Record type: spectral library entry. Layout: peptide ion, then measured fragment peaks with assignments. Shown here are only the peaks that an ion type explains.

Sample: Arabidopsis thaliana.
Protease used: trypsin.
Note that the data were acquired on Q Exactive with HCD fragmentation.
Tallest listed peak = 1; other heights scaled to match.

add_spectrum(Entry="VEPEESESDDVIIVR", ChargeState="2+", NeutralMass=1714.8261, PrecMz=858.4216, mz_values=[175.119,199.108,201.124,227.103,229.118,259.092,274.188,356.145,387.272,443.178,500.357,572.218,584.256,599.423,714.452,735.359,744.365,808.887,829.479,916.511,1045.552,1132.584,1243.619,1261.626,1329.576,1390.673,1487.726], intensity_values=[0.05,0.06,0.07,0.11,0.06,0.02,0.04,0.08,0.06,0.02,0.03,0.02,0.02,0.02,0.02,0.05,1.00,0.04,0.03,0.13,0.05,0.14,0.01,0.12,0.02,0.05,0.10], assignment=["y1","internal EP-CO","a2","internal EP","b2","internal EE","y2","internal EPE","y3","internal PEES","y4","internal PEESE","b5","y5","y6","y13-H2O^2+","y13^2+","y14^2+","y7","y8","y9","y10","y11-H2O","y11","b12","y12","y13"])
Match confidence: very strong

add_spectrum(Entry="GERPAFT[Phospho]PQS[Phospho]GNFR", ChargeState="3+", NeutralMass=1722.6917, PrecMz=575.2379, mz_values=[343.172,371.187,394.196,419.714,434.672,443.184,483.743,484.705,493.252,542.579,562.272,630.337,658.330,660.248,690.332,741.367,787.385], intensity_values=[0.10,0.04,0.13,0.09,0.05,0.27,0.10,0.06,0.13,1.00,0.16,0.06,0.18,0.11,0.13,0.39,0.07], assignment=["b3","b7-H3PO4^2+","y7-H3PO4^2+","b8-H3PO4^2+","y7-NH3^2+","y7^2+","b9-H3PO4^2+","y8-H3PO4^2+","y4","precursor-H3PO4^3+","y5-H3PO4","a6","b6","y5","y6-H3PO4","b7-H3PO4","y7-H3PO4"])
Match confidence: very strong

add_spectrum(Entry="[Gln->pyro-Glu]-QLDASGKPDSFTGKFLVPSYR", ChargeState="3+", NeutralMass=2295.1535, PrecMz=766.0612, mz_values=[175.119,186.124,197.129,225.124,273.156,340.150,383.193,411.188,480.210,498.219,505.294,522.267,533.807,621.336,653.012,653.347,691.350,701.383,734.421,760.055,760.390,772.873,781.879,807.420,838.420,881.489,895.420,899.979,900.479,943.496,1066.608,1129.512,1167.655,1212.551,1230.568,1287.586,1415.678], intensity_values=[0.11,0.42,0.08,0.09,0.08,0.35,0.09,0.24,0.09,0.17,0.10,1.00,0.08,0.49,0.10,0.15,0.08,0.14,0.67,0.12,0.25,0.13,0.27,0.53,0.12,0.80,0.11,0.21,0.26,0.17,0.16,0.08,0.09,0.07,0.10,0.10,0.11], assignment=["y1","internal GK","a2","b2","internal SGK","b3","a4","b4","b5-H2O","b5","y8^2+","y4","y9^2+","y5","y18^3+","y18^3+ iso1","y19^3+","y12^2+","y6","precursor-H2O^3+","precursor-NH3^3+","b15-H2O^2+","b15^2+","y14^2+","b16^2+","y7","b9","y16^2+","y16^2+ iso1","y17^2+","y9","b11","y10","b12-H2O","b12","b13","b14"])
Match confidence: very strong

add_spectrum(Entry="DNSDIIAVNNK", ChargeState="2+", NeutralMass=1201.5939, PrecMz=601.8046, mz_values=[129.102,147.113,202.082,212.067,213.051,230.077,261.156,299.099,300.083,317.109,358.172,375.199,414.126,415.109,432.136,474.267,517.226,527.210,528.193,545.223,545.304,592.802,593.296,658.388,771.473,886.499,973.531], intensity_values=[0.11,0.07,0.17,0.12,0.12,0.65,0.10,0.05,0.06,0.15,0.09,0.46,0.13,0.27,0.46,0.29,0.08,0.07,0.09,0.23,0.88,0.11,0.10,1.00,0.32,0.31,0.41], assignment=["y1-H2O","y1","a2","b2-H2O","b2-NH3","b2","y2","b3-H2O","b3-NH3","b3","y3-NH3","y3","b4-H2O","b4-NH3","b4","y4","a5","b5-H2O","b5-NH3","b5","y5","precursor-H2O^2+","precursor-NH3^2+","y6","y7","y8","y9"])
Match confidence: very strong